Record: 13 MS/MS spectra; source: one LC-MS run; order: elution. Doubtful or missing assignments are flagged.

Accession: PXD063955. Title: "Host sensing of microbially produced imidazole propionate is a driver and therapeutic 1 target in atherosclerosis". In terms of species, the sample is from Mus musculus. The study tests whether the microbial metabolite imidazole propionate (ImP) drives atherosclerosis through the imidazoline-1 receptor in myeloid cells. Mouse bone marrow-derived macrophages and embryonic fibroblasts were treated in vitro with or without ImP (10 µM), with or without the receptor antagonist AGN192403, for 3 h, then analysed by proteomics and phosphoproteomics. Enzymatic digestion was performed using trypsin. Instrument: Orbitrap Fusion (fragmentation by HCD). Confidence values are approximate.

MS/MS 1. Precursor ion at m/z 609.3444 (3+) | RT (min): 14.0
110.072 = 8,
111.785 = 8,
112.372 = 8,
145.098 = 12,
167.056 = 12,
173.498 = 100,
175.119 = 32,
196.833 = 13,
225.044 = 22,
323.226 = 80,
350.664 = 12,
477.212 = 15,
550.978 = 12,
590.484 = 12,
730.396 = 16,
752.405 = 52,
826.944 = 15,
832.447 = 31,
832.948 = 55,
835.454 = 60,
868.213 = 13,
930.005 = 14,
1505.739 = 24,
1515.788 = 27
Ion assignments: none made
Sequence: no reliable match

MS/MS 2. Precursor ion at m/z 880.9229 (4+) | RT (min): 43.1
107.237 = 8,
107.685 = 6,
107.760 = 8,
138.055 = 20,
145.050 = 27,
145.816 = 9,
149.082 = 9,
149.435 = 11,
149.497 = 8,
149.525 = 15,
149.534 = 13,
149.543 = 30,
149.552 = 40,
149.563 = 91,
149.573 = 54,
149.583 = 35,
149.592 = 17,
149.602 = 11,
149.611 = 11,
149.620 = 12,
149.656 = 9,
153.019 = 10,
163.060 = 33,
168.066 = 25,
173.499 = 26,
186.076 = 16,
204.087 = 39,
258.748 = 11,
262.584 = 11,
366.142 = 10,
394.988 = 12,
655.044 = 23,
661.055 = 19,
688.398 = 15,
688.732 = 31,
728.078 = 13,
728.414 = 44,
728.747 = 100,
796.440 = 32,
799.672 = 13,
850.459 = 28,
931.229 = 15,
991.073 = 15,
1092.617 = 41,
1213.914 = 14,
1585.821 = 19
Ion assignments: none made
Sequence: none found

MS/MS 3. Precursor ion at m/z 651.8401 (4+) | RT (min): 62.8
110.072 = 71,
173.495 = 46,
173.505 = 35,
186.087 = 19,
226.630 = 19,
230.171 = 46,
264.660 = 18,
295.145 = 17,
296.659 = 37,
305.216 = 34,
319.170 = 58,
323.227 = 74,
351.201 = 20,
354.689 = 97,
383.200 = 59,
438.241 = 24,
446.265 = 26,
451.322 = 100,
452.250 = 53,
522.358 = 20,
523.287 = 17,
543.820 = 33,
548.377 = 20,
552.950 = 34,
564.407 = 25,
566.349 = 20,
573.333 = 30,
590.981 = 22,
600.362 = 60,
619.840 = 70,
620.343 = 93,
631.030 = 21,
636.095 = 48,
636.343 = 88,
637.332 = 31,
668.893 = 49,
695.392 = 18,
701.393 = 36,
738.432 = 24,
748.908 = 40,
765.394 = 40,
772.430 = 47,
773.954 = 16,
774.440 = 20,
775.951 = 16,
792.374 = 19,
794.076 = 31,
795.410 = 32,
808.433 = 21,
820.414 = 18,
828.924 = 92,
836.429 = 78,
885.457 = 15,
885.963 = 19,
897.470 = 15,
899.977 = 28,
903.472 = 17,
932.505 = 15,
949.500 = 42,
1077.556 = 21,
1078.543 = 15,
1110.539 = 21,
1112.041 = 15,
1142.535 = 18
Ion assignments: 110.07: immonium H; 319.17: y3; 452.25: b1; 949.50: b6; 305.22: whole tag; 637.33: b3; 573.33: b3-CH4SO
Sequence: (tmtpro)-M(ox)GQALQFILEHHFREGAGSR
Probability correct: 0.25
Other candidates: another sequence or form (prob. 0.75)

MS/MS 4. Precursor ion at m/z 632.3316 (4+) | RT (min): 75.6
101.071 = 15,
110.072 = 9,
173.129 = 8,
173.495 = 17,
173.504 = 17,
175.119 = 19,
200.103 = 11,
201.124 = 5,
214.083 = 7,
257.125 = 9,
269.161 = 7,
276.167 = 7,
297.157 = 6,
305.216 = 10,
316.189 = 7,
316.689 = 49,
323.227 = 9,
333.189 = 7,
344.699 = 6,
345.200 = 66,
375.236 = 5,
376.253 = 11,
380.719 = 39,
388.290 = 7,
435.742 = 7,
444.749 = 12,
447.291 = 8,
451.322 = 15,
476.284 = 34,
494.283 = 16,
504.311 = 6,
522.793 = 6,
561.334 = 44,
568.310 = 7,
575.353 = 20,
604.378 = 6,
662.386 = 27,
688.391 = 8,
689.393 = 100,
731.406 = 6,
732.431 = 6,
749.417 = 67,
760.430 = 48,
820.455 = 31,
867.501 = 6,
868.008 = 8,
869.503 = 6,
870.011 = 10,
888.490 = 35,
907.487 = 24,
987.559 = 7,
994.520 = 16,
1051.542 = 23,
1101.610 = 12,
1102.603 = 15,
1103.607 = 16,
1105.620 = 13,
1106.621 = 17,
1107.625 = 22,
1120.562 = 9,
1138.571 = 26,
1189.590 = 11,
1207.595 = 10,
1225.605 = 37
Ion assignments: 689.39: b6; 749.42: y7; 760.43: b7; 561.33: b4; 1225.61: y13; 888.49: b8; 476.28: y4; 820.46: y8; 662.39: y6; 1138.57: y12; 907.49: y9; 1051.54: y11; 575.35: y5; 175.12: y1; 994.52: y10; 101.07: immonium Q; 1101.61: b11; 376.25: b1; 200.10: int(AQ); 305.22: whole tag; 1207.60: y13-H2O; 1120.56: y12-H2O; 257.13: int(GAQ); 447.29: b2; 173.13: int(SI-CO); 987.56: b9; 276.17: y2; 731.41: y7-H2O; 732.43: a7; 504.31: b3; 201.12: int(SI); 375.24: y3
Sequence: (tmtpro)-AAGGAGAQVGGSISSGSSASSVTVTR
Probability correct: 0.99
Modifications: a TMTpro tag on the N-terminus
Elemental formula: C96[13C]7H177N31[15N]2O40
Share of listed intensity explained: 61%
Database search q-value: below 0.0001

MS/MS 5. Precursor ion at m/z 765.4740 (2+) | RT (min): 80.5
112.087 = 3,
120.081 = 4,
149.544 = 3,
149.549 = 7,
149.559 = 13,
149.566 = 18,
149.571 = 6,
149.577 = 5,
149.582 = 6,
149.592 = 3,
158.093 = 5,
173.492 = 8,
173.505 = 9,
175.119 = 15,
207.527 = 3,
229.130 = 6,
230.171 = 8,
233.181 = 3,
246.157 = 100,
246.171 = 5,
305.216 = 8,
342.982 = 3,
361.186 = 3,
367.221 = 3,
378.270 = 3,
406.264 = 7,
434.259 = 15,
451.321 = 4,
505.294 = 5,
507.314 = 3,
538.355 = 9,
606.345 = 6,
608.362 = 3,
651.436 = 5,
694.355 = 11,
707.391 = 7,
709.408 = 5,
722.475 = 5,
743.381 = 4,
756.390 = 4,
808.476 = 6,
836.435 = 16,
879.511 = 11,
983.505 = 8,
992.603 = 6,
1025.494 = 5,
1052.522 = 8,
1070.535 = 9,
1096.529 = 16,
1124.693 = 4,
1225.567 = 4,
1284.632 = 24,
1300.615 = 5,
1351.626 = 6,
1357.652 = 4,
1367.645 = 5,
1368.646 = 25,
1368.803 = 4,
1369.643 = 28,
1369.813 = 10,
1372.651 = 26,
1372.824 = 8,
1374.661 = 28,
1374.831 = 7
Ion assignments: 879.51: b6; 538.36: y2; 305.22: whole tag; 406.26: b1; 808.48: b5; 992.60: b7; 651.44: y3; 709.41: b4; 722.48: y4; 451.32: y1; 1124.69: y8; 507.31: b2; 378.27: a1; 608.36: b3
Sequence: (tmtpro)-TTTTVAISK(tmtpro)
Probability correct: 0.90
Modifications: a TMTpro tag on the N-terminus and a TMTpro tag on K9
Elemental formula: C55[13C]14H122N12[15N]4O21
Share of listed intensity explained: 13%
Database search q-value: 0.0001
From protein: Diphosphomevalonate decarboxylase (Mvd, Q99JF5)
Species: Mus musculus
Apparently also in the isolation window: (tmtpro)-EATTEFSVDAR (2+, m/z 765.39): 175.12: y1; 246.16: y2; 361.19: y3; 505.29: b2; 606.35: b3; 694.36: y6; 707.39: b4; 836.44: b5; 983.51: b6; 1025.49: y9; 1070.54: b7; 1096.53: y10; 1284.63: b9

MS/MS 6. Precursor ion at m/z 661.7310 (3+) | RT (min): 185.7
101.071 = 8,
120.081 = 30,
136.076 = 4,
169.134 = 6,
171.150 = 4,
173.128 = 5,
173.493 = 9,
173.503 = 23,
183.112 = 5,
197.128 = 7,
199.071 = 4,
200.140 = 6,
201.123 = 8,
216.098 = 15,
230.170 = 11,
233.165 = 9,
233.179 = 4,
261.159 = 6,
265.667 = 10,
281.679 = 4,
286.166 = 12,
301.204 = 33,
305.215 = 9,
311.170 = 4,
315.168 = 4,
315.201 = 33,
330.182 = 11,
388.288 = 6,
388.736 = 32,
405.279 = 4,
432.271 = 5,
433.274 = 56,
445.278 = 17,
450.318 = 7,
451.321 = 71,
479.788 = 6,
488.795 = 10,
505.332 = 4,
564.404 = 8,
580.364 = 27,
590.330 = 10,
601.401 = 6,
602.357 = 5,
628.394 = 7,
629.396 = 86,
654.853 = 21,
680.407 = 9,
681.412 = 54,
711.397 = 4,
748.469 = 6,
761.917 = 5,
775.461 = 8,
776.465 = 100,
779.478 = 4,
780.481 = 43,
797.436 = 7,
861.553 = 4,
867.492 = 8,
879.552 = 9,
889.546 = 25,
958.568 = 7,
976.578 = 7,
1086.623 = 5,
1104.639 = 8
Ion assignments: 776.47: b4; 629.40: b3; 451.32: y1; 433.27: b1; 681.41: y3; 780.48: y4; 120.08: immonium F; 580.36: y2; 889.55: b5; 216.10: int(SQ); 879.55: y5; 305.22: whole tag; 233.17: int(FI-CO); 1104.64: b7; 201.12: int(IS); 101.07: immonium Q; 976.58: b6; 958.57: b6-H2O; 197.13: int(PV); 169.13: int(PV-CO); 261.16: int(FI); 748.47: a4; 601.40: a3; 183.11: int(IS-H2O); 173.13: int(IS-CO); 1086.62: b7-H2O; 315.17: int(SQV); 861.55: a5; 405.28: a1; 281.68: y2-H2O++
Sequence: (tmtpro)-QPVFISQVVTEK(tmtpro)
Probability correct: 0.99
Modifications: a TMTpro tag on the N-terminus and a TMTpro tag on K12
Elemental formula: C79[13C]14H153N17[15N]4O25
Share of listed intensity explained: 64%
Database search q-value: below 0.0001
From protein: Protein transport protein Sec31A (Sec31a, Q3UPL0)
Species: Mus musculus

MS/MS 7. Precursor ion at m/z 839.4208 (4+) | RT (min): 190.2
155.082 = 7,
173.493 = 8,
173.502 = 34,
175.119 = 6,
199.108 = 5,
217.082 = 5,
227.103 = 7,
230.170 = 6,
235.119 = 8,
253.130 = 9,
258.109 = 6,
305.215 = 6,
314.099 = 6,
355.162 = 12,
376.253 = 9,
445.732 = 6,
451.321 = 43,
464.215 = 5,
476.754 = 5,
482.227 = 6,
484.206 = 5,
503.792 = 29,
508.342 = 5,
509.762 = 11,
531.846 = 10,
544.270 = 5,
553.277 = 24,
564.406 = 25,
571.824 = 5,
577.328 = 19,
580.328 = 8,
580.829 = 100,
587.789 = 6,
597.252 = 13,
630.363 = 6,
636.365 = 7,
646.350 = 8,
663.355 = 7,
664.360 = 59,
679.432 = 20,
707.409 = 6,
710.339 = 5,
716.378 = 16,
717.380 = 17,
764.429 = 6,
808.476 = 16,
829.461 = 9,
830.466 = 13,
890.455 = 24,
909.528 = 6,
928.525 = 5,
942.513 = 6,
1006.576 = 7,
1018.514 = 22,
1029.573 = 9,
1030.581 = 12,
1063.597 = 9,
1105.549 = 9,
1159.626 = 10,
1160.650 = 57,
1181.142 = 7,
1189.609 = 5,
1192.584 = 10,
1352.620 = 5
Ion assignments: 580.83: y8++; 664.36: b4; 1160.65: y8; 451.32: y1; 503.79: y6++; 564.41: y2; 890.46: b6; 1018.51: b7; 679.43: y3; 577.33: b3; 808.48: y4; 597.25: int(PGPTED); 355.16: int(PEQ); 1192.58: b9; 1105.55: b8; 376.25: b1; 1063.60: y7; 646.35: b4-H2O; 227.10: int(PE); 1006.58: y6; 155.08: int(PG); 636.37: a4; 630.36: y9++; 305.22: whole tag; 909.53: y5; 258.11: int(EQ); 482.23: int(PGPTE); 1352.62: b10; 571.82: y8-H2O++; 217.08: int(SE); 199.11: int(PT)
Sequence: (tmtpro)-ASNSPEQSSC(cam)LEGLDSEVPGPTEDLK(tmtpro)
Probability correct: 0.99
Modifications: a TMTpro tag on the N-terminus, carbamidomethylation on C10 and a TMTpro tag on K26
Elemental formula: C128[13C]14H230N32[15N]4O54S
Share of listed intensity explained: 65%
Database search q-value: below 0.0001
From protein: Leucine-rich repeat flightless-interacting protein 1 (Lrrfip1, Q3UZ39)
Species: Mus musculus

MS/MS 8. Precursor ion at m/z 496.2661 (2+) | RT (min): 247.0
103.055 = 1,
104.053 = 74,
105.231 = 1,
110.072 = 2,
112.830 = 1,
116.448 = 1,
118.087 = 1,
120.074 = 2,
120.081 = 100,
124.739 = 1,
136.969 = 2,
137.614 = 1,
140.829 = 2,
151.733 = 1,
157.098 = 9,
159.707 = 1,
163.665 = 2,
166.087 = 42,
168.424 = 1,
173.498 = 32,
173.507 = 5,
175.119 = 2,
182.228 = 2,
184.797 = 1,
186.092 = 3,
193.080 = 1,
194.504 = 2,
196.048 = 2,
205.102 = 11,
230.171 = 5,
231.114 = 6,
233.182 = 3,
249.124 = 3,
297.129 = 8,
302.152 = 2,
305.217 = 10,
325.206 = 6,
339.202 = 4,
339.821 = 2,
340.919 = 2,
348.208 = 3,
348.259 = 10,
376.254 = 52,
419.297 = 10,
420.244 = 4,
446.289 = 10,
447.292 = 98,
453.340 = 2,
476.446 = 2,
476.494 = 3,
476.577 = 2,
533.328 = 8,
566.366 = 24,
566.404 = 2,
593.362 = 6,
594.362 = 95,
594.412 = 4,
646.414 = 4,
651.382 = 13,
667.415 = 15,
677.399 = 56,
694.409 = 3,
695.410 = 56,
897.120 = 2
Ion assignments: none made
Sequence: no peptide assigned

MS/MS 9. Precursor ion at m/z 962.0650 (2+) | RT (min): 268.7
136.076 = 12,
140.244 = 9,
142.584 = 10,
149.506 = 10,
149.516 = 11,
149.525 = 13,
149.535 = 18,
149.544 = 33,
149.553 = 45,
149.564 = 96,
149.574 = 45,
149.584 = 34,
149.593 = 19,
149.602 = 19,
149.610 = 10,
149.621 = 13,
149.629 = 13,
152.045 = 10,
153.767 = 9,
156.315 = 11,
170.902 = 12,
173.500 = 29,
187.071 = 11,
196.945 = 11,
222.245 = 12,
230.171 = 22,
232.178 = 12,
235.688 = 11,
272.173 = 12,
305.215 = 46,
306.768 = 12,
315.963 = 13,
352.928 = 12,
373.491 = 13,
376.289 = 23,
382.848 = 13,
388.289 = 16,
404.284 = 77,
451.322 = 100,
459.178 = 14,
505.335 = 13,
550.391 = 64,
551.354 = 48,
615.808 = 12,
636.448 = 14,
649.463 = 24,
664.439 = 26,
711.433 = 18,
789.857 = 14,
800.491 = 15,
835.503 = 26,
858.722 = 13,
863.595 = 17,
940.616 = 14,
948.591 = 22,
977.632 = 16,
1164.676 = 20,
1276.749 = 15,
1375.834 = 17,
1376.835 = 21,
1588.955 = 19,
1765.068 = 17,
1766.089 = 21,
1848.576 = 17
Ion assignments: none made
Sequence: no peptide assigned

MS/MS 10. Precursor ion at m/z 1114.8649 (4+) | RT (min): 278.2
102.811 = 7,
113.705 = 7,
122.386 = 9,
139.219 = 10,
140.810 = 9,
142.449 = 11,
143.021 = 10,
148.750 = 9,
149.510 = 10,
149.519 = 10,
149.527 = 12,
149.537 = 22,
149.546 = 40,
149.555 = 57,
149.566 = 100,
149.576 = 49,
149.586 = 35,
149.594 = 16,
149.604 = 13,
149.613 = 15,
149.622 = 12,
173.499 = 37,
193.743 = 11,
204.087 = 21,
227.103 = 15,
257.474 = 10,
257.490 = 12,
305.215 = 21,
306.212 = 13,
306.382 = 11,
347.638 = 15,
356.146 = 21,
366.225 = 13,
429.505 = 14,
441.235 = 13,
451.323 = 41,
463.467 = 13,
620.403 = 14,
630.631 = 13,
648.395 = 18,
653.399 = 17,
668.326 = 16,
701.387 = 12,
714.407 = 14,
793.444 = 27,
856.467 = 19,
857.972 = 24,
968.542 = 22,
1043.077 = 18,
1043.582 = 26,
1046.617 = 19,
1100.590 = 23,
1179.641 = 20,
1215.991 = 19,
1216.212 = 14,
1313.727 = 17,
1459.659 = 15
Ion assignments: none made
Sequence: no confident match

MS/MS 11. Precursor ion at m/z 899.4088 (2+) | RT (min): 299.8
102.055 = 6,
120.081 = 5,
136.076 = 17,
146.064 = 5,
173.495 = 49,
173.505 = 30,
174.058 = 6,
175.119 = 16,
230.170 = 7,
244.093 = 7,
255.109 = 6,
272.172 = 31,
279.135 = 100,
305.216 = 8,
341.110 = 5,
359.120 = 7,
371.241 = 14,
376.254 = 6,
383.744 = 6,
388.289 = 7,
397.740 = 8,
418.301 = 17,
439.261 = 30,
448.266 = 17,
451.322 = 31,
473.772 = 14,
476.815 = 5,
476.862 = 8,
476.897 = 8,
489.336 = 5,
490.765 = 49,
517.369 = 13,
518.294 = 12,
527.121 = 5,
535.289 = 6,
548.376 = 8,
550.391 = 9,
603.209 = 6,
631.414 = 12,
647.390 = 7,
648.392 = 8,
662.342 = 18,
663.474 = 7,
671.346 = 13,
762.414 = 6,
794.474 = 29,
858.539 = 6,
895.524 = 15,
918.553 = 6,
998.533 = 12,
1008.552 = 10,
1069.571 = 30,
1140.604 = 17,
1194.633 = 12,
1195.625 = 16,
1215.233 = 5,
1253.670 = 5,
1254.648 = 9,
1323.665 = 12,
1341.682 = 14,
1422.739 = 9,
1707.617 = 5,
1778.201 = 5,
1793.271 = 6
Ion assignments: none made
Sequence: no confident match

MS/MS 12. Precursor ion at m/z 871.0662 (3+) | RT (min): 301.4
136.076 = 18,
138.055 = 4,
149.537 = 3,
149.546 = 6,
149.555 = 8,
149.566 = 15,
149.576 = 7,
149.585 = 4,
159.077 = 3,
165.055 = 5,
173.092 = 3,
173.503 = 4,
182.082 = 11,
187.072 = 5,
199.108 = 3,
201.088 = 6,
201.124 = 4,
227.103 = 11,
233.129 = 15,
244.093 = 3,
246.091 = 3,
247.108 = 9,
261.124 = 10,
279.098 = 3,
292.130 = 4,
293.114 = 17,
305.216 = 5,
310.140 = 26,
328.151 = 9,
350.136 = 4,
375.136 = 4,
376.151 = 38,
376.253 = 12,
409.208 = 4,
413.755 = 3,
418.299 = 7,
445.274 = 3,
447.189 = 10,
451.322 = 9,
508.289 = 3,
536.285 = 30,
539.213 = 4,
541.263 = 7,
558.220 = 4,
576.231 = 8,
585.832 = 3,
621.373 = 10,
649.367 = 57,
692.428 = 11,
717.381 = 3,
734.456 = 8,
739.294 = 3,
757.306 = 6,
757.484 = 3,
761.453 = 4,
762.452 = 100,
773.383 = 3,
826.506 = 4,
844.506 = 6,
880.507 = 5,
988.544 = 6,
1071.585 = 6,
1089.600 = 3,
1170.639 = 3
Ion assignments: 762.45: b4; 649.37: b3; 376.15: int(PYD); 536.29: b2; 310.14: int(PET-H2O); 136.08: immonium Y; 293.11: y2-H2O; 233.13: int(YP-CO); 376.25: b1; 227.10: int(PE); 182.08: y1; 447.19: int(PYDA); 261.12: int(YP); 621.37: a3; 328.15: int(PET); 576.23: int(PYDAE); 734.46: a4; 541.26: int(PETVN); 988.54: b6; 757.31: y6; 201.09: int(AE); 1071.59: b7-H2O; 187.07: int(DA); 305.22: whole tag; 375.14: int(NME); 539.21: int(YPYD); 350.14: int(YDA); 201.12: int(TV); 246.09: int(NM); 173.09: int(AE-CO); 279.10: int(YD); 159.08: int(DA-CO); 508.29: a2; 199.11: int(PE-CO); 1089.60: b7; 739.29: y6-H2O
Sequence: (tmtpro)-AC(cam)LLPETVNMEEYPYDAEY
Probability correct: 0.90
Modifications: a TMTpro tag on the N-terminus and carbamidomethylation on C2
Elemental formula: C110[13C]7H172N22[15N]2O39S2
Share of listed intensity explained: 76%
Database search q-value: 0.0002
From protein: Aldose reductase-related protein 2 (Akr1b8, P45377)
Species: Mus musculus

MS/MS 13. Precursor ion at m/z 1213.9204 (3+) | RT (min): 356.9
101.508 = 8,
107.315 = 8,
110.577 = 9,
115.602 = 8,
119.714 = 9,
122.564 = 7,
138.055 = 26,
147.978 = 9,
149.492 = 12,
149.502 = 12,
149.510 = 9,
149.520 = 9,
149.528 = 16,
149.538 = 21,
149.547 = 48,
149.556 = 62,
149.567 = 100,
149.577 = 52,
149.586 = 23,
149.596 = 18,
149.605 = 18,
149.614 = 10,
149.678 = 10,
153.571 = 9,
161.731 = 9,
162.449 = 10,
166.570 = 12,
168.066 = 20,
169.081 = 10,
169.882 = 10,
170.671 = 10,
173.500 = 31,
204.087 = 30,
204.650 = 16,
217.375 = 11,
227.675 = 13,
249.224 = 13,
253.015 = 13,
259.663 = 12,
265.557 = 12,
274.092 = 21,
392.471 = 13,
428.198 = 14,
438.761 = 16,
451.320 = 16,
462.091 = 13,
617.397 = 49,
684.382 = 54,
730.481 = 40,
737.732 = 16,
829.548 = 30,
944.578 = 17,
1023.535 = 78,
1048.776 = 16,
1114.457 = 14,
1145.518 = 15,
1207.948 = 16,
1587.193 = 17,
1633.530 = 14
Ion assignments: none made
Sequence: not identified